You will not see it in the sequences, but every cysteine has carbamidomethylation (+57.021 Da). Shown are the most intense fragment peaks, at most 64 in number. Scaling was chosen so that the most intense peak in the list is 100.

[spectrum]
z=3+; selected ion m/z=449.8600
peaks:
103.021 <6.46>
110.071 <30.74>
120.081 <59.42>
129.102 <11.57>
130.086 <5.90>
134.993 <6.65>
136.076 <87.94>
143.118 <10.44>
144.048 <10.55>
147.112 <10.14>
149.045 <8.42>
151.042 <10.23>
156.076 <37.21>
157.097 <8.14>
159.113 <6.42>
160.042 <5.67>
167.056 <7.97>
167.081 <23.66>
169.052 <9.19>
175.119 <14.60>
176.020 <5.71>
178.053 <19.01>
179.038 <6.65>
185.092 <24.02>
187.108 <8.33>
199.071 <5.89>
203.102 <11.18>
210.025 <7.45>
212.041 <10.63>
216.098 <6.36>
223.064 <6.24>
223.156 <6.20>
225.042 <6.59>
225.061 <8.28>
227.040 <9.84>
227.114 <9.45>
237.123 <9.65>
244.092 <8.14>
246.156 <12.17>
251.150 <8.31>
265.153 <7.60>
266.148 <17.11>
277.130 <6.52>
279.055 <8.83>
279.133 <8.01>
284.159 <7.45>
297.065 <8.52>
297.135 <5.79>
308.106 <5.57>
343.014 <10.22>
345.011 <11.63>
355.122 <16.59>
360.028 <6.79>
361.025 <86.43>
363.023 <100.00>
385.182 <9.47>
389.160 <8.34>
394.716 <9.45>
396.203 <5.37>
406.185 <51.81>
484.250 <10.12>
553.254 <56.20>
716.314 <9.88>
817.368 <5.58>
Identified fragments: 136.076 imm Y; 120.081 imm F; 553.254 y4; 406.185 y3; 175.119 y1; 246.156 y2; 716.314 y5; 389.160 y3-NH3; 244.092 b2; 277.130 y4++; 216.098 a2; 817.368 y6
Proposed peptide: NEDTATYFCAR, probability 0.99
Calculated monoisotopic mass: 1346.5561 Da
Mass error: +1.5 ppm
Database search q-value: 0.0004
Neutral mass: 1346.558 Da
Stretches of unproven order: N1-E2, D3-A5

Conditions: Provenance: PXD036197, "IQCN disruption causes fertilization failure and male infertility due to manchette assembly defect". Derived from Mus musculus. Sample conditions: strain: C57BL/6J; material: testis; time: 8 weeks of age; extract: calmodulin immunoprecipitation eluate. Protease used: trypsin. Spectra were acquired on Q Exactive HF. Note that fragments of known charge are reported as if singly charged.